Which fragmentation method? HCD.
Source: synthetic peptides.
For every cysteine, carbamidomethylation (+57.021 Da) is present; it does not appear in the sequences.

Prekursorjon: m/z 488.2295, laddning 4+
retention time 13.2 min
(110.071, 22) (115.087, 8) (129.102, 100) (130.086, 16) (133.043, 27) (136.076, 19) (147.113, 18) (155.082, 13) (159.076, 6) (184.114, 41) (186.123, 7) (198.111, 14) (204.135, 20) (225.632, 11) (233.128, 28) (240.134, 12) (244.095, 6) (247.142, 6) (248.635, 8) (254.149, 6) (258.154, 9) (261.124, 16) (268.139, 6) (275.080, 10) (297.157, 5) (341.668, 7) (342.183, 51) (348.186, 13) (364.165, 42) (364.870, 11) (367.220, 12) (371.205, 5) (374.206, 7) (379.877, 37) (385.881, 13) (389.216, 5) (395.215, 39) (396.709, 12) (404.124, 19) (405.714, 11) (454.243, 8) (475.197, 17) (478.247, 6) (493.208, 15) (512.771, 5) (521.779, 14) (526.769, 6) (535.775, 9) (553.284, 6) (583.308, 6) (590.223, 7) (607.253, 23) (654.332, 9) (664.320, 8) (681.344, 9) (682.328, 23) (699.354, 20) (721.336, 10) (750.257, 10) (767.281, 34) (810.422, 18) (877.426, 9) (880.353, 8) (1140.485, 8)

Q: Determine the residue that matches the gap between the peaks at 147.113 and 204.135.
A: Subtraction gives 57.022, which matches the residue mass of glycine (G) (57.021).

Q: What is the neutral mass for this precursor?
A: Computed: 1948.889 Da. Method: (m/z − 1.00728) × 4.

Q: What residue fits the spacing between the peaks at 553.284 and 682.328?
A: With a residue mass of 129.043, glutamate (E) matches the gap of 129.044.

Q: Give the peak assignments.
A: y1-H2O 129.102 | y3 364.165 | b3 395.215 | y6 767.281 | int. PY-CO 233.128 | immonium C(cam) 133.043 | y5 607.253 | b6 682.328 | immonium H 110.071 | y2 204.135 | int. CNE 404.124 | immonium Y 136.076 | b7 810.422 | y1 147.113 | y4-H2O 475.197 | y1-NH3 130.086 | int. PY 261.124 | y4 493.208 | b3(2+) 198.111 | b7-H2O(2+) 396.709 | a3 367.220 | b7(2+) 405.714 | y6-NH3 750.257 | int. CN 275.080 | b9(2+) 535.775 | b2 258.154 | a6 654.332 | y9 1140.485 | b4(2+) 248.635 | b6-H2O 664.320 | b8(2+) 454.243 | b6(2+) 341.668 | y5-NH3 590.223 | int. PYI 374.206 | y2-H2O 186.123 | b5-H2O(2+) 268.139 | int. TG 159.076 | b4-H2O 478.247 | b5 553.284 | b9-H2O(2+) 526.769 | int. NE 244.095 | b10-H2O(2+) 583.308 | int. KPY 389.216

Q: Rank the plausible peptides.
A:
1. RTHTGEKPYICNECGK: 99%